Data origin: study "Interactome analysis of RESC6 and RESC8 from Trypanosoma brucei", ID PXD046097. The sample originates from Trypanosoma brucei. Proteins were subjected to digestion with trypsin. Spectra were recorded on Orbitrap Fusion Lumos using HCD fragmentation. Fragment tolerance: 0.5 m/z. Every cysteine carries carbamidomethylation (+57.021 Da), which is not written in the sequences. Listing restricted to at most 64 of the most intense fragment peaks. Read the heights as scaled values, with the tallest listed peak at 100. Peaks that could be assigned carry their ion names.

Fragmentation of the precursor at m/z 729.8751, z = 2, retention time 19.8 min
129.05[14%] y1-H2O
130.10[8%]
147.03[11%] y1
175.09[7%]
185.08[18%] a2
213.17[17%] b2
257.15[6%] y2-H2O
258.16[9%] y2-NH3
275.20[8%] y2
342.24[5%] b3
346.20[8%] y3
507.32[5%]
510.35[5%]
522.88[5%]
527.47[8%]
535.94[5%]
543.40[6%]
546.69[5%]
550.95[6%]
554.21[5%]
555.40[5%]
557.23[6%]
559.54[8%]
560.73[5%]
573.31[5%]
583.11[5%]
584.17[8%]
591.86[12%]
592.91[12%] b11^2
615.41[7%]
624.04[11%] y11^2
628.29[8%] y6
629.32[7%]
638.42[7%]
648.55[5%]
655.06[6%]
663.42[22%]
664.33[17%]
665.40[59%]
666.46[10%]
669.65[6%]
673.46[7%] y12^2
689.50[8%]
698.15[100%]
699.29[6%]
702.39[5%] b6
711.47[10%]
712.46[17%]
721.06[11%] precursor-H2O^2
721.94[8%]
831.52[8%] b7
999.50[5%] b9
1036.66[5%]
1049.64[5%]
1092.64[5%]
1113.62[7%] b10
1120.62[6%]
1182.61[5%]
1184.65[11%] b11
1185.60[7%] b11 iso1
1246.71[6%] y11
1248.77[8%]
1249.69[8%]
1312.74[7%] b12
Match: LVEM[Oxidation]GREPANAQK, probability 99%
Precursor mass error: +4.1 ppm
Share of listed intensity explained: 30%
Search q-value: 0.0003
Source protein: DUF2779 domain-containing protein (Tb11.02.4660, Q384Y7)
Species: Trypanosoma brucei